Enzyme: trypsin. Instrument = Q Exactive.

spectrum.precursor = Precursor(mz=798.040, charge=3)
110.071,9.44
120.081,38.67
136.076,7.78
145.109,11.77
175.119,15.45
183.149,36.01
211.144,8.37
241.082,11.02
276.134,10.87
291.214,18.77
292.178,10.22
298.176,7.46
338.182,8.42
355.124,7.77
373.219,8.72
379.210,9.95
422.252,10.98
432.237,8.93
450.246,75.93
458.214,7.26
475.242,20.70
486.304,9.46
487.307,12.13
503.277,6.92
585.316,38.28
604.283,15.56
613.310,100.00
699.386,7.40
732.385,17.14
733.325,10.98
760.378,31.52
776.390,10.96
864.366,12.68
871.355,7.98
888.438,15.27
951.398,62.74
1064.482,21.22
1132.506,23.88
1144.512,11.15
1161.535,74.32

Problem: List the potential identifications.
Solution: [iTRAQ4plex]-FSAYFQEDVPISMEEHYR [high, 99%]

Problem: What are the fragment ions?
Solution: 110.07 [Imm-H], 120.08 [Imm-F], 136.08 [Imm-Y], 145.11 [tag ion], 175.12 [y_1], 183.15 [int PI-CO], 211.14 [int PI], 276.13 [int FQ], 292.18 [b_1], 298.18 [int PIS], 338.18 [y_2], 379.21 [b_2], 422.25 [a_3], 432.24 [b_3-H2O], 450.25 [b_3], 458.21 [y_3-NH3], 475.24 [y_3], 585.32 [a_4], 604.28 [y_4], 613.31 [b_4], 732.39 [a_5], 733.33 [y_5], 760.38 [b_5], 864.37 [y_6], 888.44 [b_6], 951.40 [y_7], 1064.48 [y_8], 1132.51 [b_8], 1144.51 [y_9-NH3], 1161.54 [y_9]

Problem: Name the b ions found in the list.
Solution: b1, b2, b3, b4, b5, b6 and b8.

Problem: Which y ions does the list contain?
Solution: y1, y2, y3, y4, y5, y6, y7, y8 and y9.